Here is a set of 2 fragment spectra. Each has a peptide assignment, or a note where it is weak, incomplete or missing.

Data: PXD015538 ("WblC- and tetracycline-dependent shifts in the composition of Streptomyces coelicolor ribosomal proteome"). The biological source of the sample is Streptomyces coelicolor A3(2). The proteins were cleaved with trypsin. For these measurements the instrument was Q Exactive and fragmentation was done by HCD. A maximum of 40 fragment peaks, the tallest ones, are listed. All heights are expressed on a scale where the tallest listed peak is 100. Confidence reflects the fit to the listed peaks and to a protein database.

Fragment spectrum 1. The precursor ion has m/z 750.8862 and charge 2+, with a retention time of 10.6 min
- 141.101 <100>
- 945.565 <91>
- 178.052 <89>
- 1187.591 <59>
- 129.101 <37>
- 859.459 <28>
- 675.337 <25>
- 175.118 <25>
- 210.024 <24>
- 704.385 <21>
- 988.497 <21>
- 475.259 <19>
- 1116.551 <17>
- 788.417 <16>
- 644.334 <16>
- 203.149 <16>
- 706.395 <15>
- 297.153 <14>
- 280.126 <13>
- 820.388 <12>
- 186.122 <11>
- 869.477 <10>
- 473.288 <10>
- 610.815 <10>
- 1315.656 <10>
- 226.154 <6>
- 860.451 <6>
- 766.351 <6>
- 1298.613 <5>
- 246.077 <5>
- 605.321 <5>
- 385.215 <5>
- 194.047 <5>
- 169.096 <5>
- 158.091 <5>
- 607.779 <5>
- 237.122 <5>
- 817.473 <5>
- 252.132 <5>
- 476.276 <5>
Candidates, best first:
#1 (+57.02)-KQAQEAIAEQATR (low, 60%)
#2 K(+57.02)QAQEAIAEQATR (very low, 30%)
Explained peaks (best match): y11 at 1187.59 | y8 at 859.46 | y6 at 675.34 | y1 at 175.12 | y9 at 988.50 | y4 at 475.26 | y10 at 1116.55 | y7 at 788.42 | b2-NH3 at 297.15 | b1 at 186.12 | y12 at 1315.66 | y12-NH3 at 1298.61 | b3 at 385.22 | y1-NH3 at 158.09

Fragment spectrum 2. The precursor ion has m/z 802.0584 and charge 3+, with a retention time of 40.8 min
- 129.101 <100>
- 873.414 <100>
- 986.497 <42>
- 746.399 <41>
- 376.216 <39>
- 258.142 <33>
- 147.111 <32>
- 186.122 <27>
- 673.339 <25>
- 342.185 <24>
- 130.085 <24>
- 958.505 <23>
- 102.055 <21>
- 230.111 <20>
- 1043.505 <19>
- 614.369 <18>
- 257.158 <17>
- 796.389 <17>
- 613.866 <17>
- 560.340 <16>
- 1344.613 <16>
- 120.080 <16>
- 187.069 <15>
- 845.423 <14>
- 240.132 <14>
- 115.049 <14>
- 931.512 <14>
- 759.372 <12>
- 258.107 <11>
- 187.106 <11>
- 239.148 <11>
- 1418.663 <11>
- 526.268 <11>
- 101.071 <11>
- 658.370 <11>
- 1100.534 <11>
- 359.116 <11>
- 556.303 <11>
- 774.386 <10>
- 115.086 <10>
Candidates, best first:
#1 (+43.01)-AARPSFEAIGGEDEGKGEAITQK (moderate, 80%)
#2 anything else (very low, 20%)
Explained peaks: y1-H2O at 129.10 | b8 at 873.41 | b9 at 986.50 | y7 at 746.40 | y3 at 376.22 | y2-NH3 at 258.14 | y1 at 147.11 | GK internal at 186.12 | b6 at 673.34 | b3 at 342.19 | y1-NH3 at 130.09 | a9 at 958.51 | imm E at 102.06 | TQ internal at 230.11 | y2-H2O at 257.16 | y5 at 560.34 | b13 at 1344.61 | imm F at 120.08 | GE internal at 187.07 | a8 at 845.42 | b1 at 115.05 | y9 at 931.51 | GEA internal at 258.11 | y14 at 1418.66 | b5 at 526.27 | imm Q at 101.07 | b11 at 1100.53 | GGED internal at 359.12